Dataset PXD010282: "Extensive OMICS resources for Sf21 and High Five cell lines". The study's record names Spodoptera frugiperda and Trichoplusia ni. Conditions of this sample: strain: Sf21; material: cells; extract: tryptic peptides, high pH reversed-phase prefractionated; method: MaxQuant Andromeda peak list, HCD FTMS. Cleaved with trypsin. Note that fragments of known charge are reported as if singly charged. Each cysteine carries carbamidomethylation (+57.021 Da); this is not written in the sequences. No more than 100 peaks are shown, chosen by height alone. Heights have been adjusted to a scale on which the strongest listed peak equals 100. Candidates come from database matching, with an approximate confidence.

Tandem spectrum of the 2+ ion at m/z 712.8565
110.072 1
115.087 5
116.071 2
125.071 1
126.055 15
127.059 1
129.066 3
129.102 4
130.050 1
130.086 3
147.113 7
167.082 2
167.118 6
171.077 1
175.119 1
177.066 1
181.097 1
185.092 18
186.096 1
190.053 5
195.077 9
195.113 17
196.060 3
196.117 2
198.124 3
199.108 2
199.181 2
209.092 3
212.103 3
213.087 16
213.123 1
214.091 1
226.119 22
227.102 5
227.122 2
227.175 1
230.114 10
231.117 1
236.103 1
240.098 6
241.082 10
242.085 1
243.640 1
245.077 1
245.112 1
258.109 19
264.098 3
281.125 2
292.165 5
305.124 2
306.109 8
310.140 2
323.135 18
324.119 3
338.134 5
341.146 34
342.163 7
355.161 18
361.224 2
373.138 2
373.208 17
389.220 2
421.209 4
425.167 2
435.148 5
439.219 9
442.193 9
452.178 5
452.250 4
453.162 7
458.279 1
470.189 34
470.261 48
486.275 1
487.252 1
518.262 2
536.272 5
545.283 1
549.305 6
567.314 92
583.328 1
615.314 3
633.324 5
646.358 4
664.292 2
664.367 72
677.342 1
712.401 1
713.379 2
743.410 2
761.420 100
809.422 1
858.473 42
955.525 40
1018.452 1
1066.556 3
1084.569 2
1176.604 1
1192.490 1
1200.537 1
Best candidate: DPQEPPPPPPPEK
Posterior probability: 0.99
Modified residues: none
Molecular formula: C65H97N15O21
Explained intensity: 84%
Cleavages seen: 10 of 12
Observed mass: 1423.698 Da
Order not shown by the fragments: D1-P2, P11-E12
Identified fragments: 147.113 [y1] | 373.208 [y3] | 470.261 [y4] | 567.314 [y5] | 664.367 [y6] | 761.420 [y7] | 858.473 [y8] | 955.525 [y9] | 1084.569 [y10] | 213.087 [b2] | 341.146 [b3] | 470.189 [b4] | 664.292 [b6] | 129.102 [y1-H2O] | 130.086 [y1-NH3] | 452.250 [y4-H2O] | 549.305 [y5-H2O] | 646.358 [y6-H2O] | 743.410 [y7-H2O] | 1066.556 [y10-H2O] | 195.077 [b2-H2O] | 323.135 [b3-H2O] | 324.119 [b3-NH3] | 452.178 [b4-H2O] | 453.162 [b4-NH3] | 185.092 [a2] | 442.193 [a4] | 167.118 [internal-PP-CO] | 195.113 [internal-PP] | 198.124 [internal-PQ-CO] | 199.108 [internal-EP-CO] | 209.092 [internal-EP-H2O] | 226.119 [internal-PQ] | 227.102 [internal-EP] | 230.114 [internal-QE-CO] | 240.098 [internal-QE-H2O] | 258.109 [internal-QE] | 292.165 [internal-PPP] | 355.161 [internal-PQE] | 389.220 [internal-PPPP] | 421.209 [internal-EPPP] | 518.262 [internal-PPPPE] | 583.328 [internal-PPPPPP] | 615.314 [internal-PPPPPE] | 186.096 [a2 iso1] | 196.117 [internal-PP iso1] | 214.091 [b2 iso1] | 227.122 [internal-PQ iso1] | 231.117 [internal-QE-CO iso1]